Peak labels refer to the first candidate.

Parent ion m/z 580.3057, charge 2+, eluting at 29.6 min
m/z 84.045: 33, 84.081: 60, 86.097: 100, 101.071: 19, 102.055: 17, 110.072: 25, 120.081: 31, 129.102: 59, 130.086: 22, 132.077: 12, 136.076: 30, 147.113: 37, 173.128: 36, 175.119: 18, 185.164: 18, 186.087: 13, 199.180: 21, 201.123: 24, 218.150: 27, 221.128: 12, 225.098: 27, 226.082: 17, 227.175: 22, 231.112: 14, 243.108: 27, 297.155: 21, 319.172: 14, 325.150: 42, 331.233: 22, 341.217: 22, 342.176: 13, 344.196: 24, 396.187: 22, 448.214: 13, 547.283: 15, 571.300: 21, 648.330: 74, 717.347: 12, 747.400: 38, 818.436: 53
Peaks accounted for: y1 +R at 175.119, y3 +SG at 319.172, y4 +E at 448.214, y5 +V at 547.283, y6 +T at 648.330, y7 +V at 747.400, y8 +A at 818.436, b2 +QN at 243.108, b3 +V at 342.176, b2-H2O at 225.098, b2-NH3 at 226.082, b3-NH3 at 325.150, b4-NH3 at 396.187, a1 at 101.071, prec-H2O++ at 571.300, imm E-H2O at 84.045, imm E at 102.055
Suggested sequence: QNVAVTVESGR - secure
Calculated mass: 1158.5993 Da | Intensity explained: 41% | Protein match: Apolipoprotein B (APOB, A0A671VIR8) | Protein positions: 2841-2851 | Species: Sparus aurata | Precursor neutral mass: 1158.597 Da | Stretches of unproven order: Q1-N2, S9-G10

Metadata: Organism(s): Sparus aurata. Sample conditions: material: liver; trial: overcrowding; time: 54 days. Protease used: trypsin. Spectrometer: Q Exactive.